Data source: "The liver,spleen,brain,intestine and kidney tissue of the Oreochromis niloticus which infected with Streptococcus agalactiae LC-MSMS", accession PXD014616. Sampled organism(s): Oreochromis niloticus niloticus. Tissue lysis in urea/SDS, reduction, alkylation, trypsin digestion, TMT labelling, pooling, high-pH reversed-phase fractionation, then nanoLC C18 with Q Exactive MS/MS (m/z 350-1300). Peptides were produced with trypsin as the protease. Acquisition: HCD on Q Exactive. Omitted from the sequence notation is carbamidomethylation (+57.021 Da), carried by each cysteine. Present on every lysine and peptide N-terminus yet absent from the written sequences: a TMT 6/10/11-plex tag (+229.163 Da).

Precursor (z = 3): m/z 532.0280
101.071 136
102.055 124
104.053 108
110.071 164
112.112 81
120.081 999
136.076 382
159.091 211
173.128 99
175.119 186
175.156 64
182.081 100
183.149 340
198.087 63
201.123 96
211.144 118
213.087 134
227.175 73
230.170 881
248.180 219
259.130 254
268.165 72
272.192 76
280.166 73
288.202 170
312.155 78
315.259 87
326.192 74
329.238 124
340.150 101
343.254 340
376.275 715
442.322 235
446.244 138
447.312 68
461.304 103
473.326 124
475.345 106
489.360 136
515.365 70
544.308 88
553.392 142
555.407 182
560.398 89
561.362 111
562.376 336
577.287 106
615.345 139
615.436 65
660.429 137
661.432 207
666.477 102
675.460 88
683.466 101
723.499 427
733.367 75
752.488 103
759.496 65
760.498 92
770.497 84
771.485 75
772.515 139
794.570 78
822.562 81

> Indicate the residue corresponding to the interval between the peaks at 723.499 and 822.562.
The match is valine (V): gap 99.063, residue mass 99.068.

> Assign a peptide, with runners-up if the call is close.
LPLLGVPLSVK
Reliability: high

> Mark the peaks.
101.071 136 ?
102.055 124 ?
104.053 108 ?
110.071 164 ?
112.112 81 ?
120.081 999 ?
136.076 382 ?
159.091 211 ?
173.128 99 ?
175.119 186 ?
175.156 64 ?
182.081 100 ?
183.149 340 ?
198.087 63 ?
201.123 96 ?
211.144 118 ?
213.087 134 ?
227.175 73 ?
230.170 881 tag ion
248.180 219 ?
259.130 254 ?
268.165 72 ?
272.192 76 ?
280.166 73 ?
288.202 170 ?
312.155 78 ?
315.259 87 a1
326.192 74 ?
329.238 124 ?
340.150 101 ?
343.254 340 b1
376.275 715 y1
442.322 235 ?
446.244 138 ?
447.312 68 ?
461.304 103 ?
473.326 124 ?
475.345 106 y2
489.360 136 ?
515.365 70 ?
544.308 88 ?
553.392 142 b3
555.407 182 ?
560.398 89 ?
561.362 111 ?
562.376 336 y3
577.287 106 ?
615.345 139 ?
615.436 65 ?
660.429 137 ?
661.432 207 ?
666.477 102 b4
675.460 88 y4
683.466 101 ?
723.499 427 b5
733.367 75 ?
752.488 103 ?
759.496 65 ?
760.498 92 ?
770.497 84 ?
771.485 75 ?
772.515 139 y5
794.570 78 a6
822.562 81 b6

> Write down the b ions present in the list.
b1, b3, b4, b5 and b6.